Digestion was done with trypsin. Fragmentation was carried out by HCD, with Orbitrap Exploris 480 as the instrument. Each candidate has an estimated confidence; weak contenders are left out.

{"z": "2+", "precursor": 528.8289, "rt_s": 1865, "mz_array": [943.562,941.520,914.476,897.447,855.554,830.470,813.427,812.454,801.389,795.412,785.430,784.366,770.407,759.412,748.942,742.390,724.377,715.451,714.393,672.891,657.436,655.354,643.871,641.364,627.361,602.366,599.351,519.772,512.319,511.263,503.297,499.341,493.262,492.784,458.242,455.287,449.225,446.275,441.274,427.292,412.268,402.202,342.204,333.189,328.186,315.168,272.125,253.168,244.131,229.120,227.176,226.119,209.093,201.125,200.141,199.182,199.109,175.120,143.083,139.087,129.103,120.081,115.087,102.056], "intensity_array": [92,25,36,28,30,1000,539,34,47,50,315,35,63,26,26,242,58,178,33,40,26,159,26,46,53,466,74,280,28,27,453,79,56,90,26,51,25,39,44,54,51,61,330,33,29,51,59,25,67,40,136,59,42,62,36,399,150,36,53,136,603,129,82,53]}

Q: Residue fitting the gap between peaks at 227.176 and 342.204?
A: Taking the difference yields 115.028, in agreement with aspartate (D), residue mass 115.027.

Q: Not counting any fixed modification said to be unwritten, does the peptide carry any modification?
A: The answer is no.

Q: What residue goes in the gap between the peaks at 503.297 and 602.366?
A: Gap of 99.069 observed, consistent with residue mass 99.068 for valine (V).

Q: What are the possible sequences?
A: LLDIVGLASR
Match probability: 99%

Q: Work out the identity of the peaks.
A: 175.12 y1 | 199.18 a2 | 201.13 internal LD-CO | 227.18 b2 | 229.12 internal LD | 328.19 internal DIV | 333.19 y3 | 342.20 b3 | 427.29 a4 | 441.27 internal LDIV | 446.28 y4 | 455.29 b4 | 503.30 y5 | 602.37 y6 | 715.45 y7 | 830.47 y8 | 943.56 y9
Apparently also in the isolation window: LRLEEEFGGEVEKVPVKR, 4+, precursor 529.30. Ions: 499.34 y4 | 512.32 b4 | 641.36 b5 | 770.41 b6